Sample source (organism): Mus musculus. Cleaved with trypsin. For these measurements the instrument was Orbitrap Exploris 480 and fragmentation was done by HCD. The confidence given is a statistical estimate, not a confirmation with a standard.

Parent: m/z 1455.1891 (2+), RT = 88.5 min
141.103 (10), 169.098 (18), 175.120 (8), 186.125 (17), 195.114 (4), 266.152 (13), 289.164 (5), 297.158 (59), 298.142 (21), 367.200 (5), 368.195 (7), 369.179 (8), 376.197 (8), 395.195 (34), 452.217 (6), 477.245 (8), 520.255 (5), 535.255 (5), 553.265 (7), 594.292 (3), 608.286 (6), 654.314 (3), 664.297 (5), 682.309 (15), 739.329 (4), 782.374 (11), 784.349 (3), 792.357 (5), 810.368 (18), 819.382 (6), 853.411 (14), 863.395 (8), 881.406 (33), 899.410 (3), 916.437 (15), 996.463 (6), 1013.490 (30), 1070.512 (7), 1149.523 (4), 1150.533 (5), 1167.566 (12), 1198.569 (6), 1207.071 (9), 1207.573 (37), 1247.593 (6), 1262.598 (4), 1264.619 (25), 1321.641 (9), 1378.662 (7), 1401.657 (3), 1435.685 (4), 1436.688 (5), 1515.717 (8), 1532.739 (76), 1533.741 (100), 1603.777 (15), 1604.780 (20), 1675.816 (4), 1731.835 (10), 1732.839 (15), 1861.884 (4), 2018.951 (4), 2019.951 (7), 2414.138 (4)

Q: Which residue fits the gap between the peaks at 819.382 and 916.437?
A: Difference 97.055, in line with proline (P) (residue mass 97.053).

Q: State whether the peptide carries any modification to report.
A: Yep: acetylation on the N-terminus.

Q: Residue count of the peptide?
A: 31 amino acid residues.

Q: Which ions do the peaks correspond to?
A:
175.120,y1
266.152,int(PPA)
289.164,y2
297.158,int(PAQ)
298.142,b3
368.195,int(APAQ)
369.179,b4
376.197,y3
395.195,int(PPAE)
452.217,int(PPAEG)
477.245,y4
553.265,int(PPAEGT)
594.292,b6
608.286,y5
819.382,y7
899.410,y8-17
916.437,y8
996.463,y9-17
1013.490,y9
1070.512,y10
1150.533,y11-17
1167.566,y11
1198.569,y26-17^2
1207.071,y26^2
1247.593,y12-17
1262.598,y27-17^2
1264.619,y12
1321.641,y13
1378.662,y14
1435.685,y15
1436.688,y15+i
1515.717,y16-17
1532.739,y16
1533.741,y16+i
1603.777,y17
1604.780,y17+i
1731.835,y19
1732.839,y19+i
2018.951,y22
2019.951,y22+i

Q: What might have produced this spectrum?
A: (ac)-SAPAQPPAEGTEGAAPGGGPPGPPPNMTSNR
Assignment confidence: 99%
Alternatives: none close